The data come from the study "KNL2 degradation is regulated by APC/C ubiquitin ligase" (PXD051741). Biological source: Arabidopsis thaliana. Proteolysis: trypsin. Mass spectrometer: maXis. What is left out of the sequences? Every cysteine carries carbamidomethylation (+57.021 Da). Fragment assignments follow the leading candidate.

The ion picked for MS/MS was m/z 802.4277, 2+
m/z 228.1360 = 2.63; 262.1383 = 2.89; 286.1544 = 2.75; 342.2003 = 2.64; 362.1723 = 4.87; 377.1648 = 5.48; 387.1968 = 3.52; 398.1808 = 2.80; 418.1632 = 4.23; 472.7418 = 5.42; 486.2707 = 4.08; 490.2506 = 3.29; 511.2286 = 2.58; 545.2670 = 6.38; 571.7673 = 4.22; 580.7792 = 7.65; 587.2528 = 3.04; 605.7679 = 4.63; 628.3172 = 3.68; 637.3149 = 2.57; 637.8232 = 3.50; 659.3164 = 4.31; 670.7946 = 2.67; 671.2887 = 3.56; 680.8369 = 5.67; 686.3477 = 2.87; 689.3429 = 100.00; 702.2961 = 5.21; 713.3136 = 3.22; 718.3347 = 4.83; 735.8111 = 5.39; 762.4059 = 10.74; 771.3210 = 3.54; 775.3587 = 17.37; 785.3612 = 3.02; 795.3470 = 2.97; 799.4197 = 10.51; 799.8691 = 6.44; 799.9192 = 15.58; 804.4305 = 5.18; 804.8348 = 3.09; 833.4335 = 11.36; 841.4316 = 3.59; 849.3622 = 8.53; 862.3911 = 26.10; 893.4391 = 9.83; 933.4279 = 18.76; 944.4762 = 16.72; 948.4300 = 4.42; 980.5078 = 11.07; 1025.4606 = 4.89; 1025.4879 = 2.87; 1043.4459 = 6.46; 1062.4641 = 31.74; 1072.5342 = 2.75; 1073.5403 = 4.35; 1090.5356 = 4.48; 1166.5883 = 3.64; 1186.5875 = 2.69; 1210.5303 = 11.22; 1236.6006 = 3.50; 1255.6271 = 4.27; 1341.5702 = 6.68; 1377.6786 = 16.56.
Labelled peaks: 762.4059 y8, 833.4335 y9, 980.5078 y10, 1166.5883 y11, 1377.6786 y13, 689.3429 y13^2, 680.8369 y13-NH3^2, 398.1808 int PNW
Proposed peptide: LIPNWFAGEAIGSTK
Assignment confidence: more likely than not